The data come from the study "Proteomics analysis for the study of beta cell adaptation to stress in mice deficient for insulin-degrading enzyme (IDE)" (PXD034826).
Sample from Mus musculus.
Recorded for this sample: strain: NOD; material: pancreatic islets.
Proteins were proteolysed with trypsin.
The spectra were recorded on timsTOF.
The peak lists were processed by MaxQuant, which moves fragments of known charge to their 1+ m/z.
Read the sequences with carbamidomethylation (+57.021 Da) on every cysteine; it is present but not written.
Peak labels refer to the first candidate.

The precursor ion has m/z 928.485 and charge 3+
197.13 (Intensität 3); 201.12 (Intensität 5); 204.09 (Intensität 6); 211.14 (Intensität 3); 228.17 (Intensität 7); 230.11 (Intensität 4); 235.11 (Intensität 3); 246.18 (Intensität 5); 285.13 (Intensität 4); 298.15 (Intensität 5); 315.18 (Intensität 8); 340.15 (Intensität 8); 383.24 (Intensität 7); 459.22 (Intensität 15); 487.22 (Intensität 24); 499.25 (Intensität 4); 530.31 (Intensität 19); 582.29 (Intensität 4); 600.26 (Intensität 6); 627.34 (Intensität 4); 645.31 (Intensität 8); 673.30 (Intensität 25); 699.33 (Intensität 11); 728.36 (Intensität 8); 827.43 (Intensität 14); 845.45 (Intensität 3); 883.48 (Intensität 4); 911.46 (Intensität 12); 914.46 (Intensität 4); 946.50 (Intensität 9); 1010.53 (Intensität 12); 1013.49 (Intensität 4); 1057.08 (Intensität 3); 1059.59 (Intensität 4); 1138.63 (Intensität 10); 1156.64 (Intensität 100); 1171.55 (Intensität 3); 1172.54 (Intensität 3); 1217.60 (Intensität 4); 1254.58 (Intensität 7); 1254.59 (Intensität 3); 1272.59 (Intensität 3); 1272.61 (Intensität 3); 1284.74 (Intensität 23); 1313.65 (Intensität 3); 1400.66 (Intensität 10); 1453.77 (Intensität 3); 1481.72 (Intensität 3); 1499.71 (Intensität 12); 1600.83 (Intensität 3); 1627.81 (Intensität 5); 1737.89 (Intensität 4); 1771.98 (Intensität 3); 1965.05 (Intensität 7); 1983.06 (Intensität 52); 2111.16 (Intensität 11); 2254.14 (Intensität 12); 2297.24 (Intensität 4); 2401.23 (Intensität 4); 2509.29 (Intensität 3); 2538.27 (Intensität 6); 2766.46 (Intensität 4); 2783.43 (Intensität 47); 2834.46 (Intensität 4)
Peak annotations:
246.18 → y2
383.24 → y3
530.31 → y4
845.45 → y7
946.50 → y8
1059.59 → y9
1156.64 → y10
1284.74 → y11
1983.06 → y18
2111.16 → y19
2297.24 → y20
340.15 → b3
487.22 → b4
673.30 → b5
1013.49 → b8
1171.55 → b10
1272.59 → b11
1400.66 → b12
1499.71 → b13
1627.81 → b14
2254.14 → b20
2401.23 → b21
2538.27 → b22
228.17 → y2-18
827.43 → y7-18
1138.63 → y10-18
1965.05 → y18-18
1254.58 → b11-18
1481.72 → b13-18
197.13 → a2
459.22 → a4
2783.43 → parent
201.12 → TV internal
211.14 → PL internal
230.11 → TQ internal
285.13 → FH internal
315.18 → WK internal
600.26 → PDSATQ internal
627.34 → PLTTVD internal
Candidate sequences:
1) [-17.0265]-QIDFWKPDSATQVKPLTTVDFHVK (prob. 99%)
Calculated mass: 2782.4330 Da
Cleavages seen: 16 of 23
Organism: Mus musculus
Observed mass: 2782.433 Da
Order not shown by the fragments: Q1-D3, P7-D8, S9-A10, T18-D20, V23-K24